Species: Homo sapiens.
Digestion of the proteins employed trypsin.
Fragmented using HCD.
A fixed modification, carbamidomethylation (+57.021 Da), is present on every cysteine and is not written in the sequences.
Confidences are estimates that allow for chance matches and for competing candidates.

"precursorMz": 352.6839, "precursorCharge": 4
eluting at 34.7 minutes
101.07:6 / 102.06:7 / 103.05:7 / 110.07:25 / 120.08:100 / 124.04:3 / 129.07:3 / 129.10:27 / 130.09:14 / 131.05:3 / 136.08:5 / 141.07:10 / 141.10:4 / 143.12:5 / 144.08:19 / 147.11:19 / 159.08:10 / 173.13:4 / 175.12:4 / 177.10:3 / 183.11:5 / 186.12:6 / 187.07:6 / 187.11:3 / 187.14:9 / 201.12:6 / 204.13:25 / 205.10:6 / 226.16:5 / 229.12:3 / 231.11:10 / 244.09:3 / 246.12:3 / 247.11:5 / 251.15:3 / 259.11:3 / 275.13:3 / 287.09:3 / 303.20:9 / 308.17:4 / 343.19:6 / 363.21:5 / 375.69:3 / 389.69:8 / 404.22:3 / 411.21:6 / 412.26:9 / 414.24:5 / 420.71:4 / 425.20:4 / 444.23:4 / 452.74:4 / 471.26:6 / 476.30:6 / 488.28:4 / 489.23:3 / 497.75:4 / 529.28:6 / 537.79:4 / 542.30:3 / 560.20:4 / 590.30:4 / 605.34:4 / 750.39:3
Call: FGQ[+0.9840]GIHHAAGQVGK [99%]
Chemical formula: C62H94N20O18 | Precursor mass error: +0.7 ppm | Cleavages seen: 10 of 13 | Organism: Homo sapiens | Neutral mass: 1406.706 Da
Interpreted peaks:
101.07:6 immonium Q / 102.06:7 ? / 103.05:7 ? / 110.07:25 immonium H / 120.08:100 immonium F / 124.04:3 ? / 129.07:3 internal AG / 129.10:27 y1-H2O+ / 130.09:14 y1-NH3+ / 131.05:3 ? / 136.08:5 ? / 141.07:10 ? / 141.10:4 ? / 143.12:5 ? / 144.08:19 ? / 147.11:19 y1+ / 159.08:10 internal GQ[+0.9840]-CO / 173.13:4 ? / 175.12:4 ? / 177.10:3 a2+ / 183.11:5 ? / 186.12:6 y2-H2O+ / 187.07:6 internal GQ[+0.9840] / 187.11:3 y2-NH3+ / 187.14:9 ? / 201.12:6 ? / 204.13:25 y2+ / 205.10:6 b2+ / 226.16:5 ? / 229.12:3 ? / 231.11:10 ? / 244.09:3 internal GQ[+0.9840]G / 246.12:3 ? / 247.11:5 ? / 251.15:3 internal IH / 259.11:3 ? / 275.13:3 internal HH / 287.09:3 ? / 303.20:9 y3+ / 308.17:4 internal GIH / 343.19:6 ? / 363.21:5 ? / 375.69:3 ? / 389.69:8 b7++ / 404.22:3 ? / 411.21:6 ? / 412.26:9 ? / 414.24:5 y4-NH3+ / 420.71:4 ? / 425.20:4 b8++ / 444.23:4 y9-NH3++ / 452.74:4 y9++ / 471.26:6 y5-NH3+ / 476.30:6 ? / 488.28:4 y5+ / 489.23:3 b10++ / 497.75:4 ? / 529.28:6 y11-NH3++ / 537.79:4 y11++ / 542.30:3 y6-NH3+ / 560.20:4 ? / 590.30:4 ? / 605.34:4 ? / 750.39:3 y8-NH3+